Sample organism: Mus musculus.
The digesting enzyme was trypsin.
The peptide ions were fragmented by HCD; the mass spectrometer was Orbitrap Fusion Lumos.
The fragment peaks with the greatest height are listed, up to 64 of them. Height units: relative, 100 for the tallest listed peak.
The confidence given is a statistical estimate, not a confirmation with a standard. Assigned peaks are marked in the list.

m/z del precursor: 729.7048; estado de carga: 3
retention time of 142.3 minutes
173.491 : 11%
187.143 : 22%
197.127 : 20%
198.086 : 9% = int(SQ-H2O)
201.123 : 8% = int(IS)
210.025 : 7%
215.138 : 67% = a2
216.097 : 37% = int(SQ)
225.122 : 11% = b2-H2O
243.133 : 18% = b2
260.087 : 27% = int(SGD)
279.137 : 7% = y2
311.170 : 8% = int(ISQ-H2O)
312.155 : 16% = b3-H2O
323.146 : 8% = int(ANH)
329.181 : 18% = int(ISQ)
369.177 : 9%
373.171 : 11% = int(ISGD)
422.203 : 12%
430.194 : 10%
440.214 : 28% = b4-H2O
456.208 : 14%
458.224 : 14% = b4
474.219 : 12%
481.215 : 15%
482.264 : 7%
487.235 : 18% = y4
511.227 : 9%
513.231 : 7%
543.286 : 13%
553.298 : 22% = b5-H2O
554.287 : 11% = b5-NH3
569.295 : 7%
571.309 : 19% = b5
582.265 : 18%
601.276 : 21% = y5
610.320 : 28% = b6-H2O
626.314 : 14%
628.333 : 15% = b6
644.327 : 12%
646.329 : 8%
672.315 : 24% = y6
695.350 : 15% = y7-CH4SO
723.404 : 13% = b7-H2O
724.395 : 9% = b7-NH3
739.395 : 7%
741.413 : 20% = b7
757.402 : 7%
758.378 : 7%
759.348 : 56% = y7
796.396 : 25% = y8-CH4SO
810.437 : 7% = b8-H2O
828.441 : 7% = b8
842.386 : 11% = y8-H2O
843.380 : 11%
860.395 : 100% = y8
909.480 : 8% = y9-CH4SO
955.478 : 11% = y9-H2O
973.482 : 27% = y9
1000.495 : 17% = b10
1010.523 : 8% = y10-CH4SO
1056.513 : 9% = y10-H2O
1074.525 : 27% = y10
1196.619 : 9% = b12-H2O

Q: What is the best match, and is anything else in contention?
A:
* EISQLGISGDITLTSANHAM(ox)I (prob. 99%)